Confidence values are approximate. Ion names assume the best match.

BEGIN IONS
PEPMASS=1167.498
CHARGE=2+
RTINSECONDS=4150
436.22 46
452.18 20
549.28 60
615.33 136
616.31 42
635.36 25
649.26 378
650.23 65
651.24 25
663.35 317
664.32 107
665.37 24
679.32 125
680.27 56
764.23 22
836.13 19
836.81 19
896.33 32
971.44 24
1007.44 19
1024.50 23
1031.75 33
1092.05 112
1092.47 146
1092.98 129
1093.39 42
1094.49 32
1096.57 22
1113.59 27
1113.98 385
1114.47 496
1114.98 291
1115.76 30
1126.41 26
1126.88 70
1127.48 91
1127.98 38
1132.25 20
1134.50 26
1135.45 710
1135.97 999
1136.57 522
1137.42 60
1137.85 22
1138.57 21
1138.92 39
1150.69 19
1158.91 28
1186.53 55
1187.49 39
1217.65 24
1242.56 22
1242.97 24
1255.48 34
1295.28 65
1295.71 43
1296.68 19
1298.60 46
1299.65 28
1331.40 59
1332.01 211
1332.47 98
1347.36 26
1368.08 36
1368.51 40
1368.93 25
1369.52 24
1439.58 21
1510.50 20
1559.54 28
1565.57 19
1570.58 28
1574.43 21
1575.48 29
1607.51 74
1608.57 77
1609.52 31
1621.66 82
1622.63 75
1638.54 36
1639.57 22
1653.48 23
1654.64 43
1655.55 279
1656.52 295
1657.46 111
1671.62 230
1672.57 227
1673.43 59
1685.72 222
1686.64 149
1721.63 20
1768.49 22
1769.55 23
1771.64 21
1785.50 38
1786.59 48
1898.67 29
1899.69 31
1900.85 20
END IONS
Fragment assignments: 649.26 = y5, 764.23 = y6 +D, 1574.43 = y12, 1671.62 = y13 +P, 1785.50 = y14 +N, 1898.67 = y15 +L, 436.22 = b1 +[+304.2071]-M, 549.28 = b2 +L, 663.35 = b3 +N, 971.44 = b6 +PPN, 1134.50 = b7 +Y, 1570.58 = b10 +C[+57.0215]EM[+15.9949], 1685.72 = b11 +D, 1654.64 = y13-NH3, 635.36 = a3, 650.23 = y5 13C, 664.32 = b3 13C, 1672.57 = y13 13C, 1686.64 = b11 13C, 1786.59 = y14 13C, 1899.69 = y15 13C
Proposed sequence: [+304.2071]-MLNPPNYC[+57.0215]EM[+15.9949]DGQC[+57.0215]ER
P(correct): 0.55
Runners-up: [+304.2071]-MLNPP[+15.9949]NYC[+57.0215]EMDGQC[+57.0215]ER, probability 0.10; [+304.2071]-M[+15.9949]LNPPNYC[+57.0215]EMDGQC[+57.0215]ER, probability 0.10
Too few site-determining ions to place the modification firmly.

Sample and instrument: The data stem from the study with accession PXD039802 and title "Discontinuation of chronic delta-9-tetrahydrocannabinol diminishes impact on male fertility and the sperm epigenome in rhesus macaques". Biological source: Macaca mulatta. Sample conditions: run type: fraction series; material: seminal fluid; mixed conditions: pre-THC, moderate THC, heavy THC and post-discontinuation samples plus pooled reference. Enzymatic digestion was performed using trypsin. The instrument was Orbitrap Fusion. Fragment masses are of low resolution, good to about 0.5 m/z.